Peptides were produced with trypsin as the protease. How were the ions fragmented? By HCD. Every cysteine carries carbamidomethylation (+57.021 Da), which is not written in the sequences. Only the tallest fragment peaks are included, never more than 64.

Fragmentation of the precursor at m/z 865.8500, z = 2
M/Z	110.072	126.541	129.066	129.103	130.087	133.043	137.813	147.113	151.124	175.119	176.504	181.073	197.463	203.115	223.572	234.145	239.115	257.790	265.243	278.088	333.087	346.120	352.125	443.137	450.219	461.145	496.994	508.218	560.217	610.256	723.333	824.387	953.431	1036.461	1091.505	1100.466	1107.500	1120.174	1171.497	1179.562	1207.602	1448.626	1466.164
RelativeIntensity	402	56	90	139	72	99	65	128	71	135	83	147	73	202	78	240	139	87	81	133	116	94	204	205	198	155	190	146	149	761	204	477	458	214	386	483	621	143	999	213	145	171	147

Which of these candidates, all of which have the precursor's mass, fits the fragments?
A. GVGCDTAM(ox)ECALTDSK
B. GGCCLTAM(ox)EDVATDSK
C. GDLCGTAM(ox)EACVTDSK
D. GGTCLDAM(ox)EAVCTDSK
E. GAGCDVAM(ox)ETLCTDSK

Best fit: E

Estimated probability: 0.90
Identified fragments:
129.066: b2
129.103: y1-H2O
130.087: y1-NH3
133.043: immonium C(cam)
147.113: y1
234.145: y2
333.087: internal GCD
346.120: b4
443.137: b5-H2O
450.219: y4
461.145: b5
560.217: b6
610.256: y5
723.333: y6
824.387: y7
953.431: y8
1036.461: y9-CH4SO
1100.466: y9
1107.500: y10-CH4SO
1171.497: y10